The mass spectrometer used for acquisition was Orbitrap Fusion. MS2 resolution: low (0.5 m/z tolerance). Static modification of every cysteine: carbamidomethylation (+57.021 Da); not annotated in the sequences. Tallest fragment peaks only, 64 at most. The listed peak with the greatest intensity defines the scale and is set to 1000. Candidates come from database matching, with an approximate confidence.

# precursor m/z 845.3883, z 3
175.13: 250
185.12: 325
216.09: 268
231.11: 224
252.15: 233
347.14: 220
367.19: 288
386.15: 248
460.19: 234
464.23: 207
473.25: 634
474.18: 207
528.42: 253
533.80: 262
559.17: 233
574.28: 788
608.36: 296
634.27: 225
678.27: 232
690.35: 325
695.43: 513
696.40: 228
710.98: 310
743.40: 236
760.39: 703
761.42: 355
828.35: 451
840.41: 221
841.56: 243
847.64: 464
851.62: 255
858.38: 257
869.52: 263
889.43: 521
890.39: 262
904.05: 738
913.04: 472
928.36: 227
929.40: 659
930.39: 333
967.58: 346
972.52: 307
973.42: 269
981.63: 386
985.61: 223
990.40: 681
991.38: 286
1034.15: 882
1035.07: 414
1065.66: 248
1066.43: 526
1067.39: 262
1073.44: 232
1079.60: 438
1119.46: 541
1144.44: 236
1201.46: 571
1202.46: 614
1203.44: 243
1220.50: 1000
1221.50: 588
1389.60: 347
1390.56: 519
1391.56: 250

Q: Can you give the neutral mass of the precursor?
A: It is 2533.143 Da, since (m/z − 1.00728) × 3 gives that value.

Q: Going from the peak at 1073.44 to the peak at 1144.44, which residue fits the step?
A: With a residue mass of 71.04, alanine (A) matches the gap of 71.00.

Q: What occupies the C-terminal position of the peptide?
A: K, that is, lysine.

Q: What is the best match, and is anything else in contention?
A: VEHNQSYSQAGITETEWTSGSSK(+8) (very strong, 99%)

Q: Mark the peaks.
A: 386.15 y(4)+; 473.25 y(5)+; 474.18 y(5)+ 13C; 574.28 y(6)+; 608.36 b(5)+; 678.27 b(6)-NH3+; 743.40 y(7)-NH3+; 760.39 y(7)+; 761.42 y(7)+ 13C; 840.41 b(7)-H2O+; 858.38 b(7)+; 889.43 y(8)+; 890.39 y(8)+ 13C; 928.36 b(8)-NH3+; 990.40 y(9)+; 991.38 y(9)+ 13C; 1073.44 b(9)+; 1119.46 y(10)+; 1144.44 b(10)+; 1201.46 b(11)+; 1220.50 y(11)+; 1221.50 y(11)+ 13C; 1390.56 y(13)+; 1391.56 y(13)+ 13C

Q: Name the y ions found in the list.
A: y4, y5, y6, y7, y8, y9, y10, y11 and y13.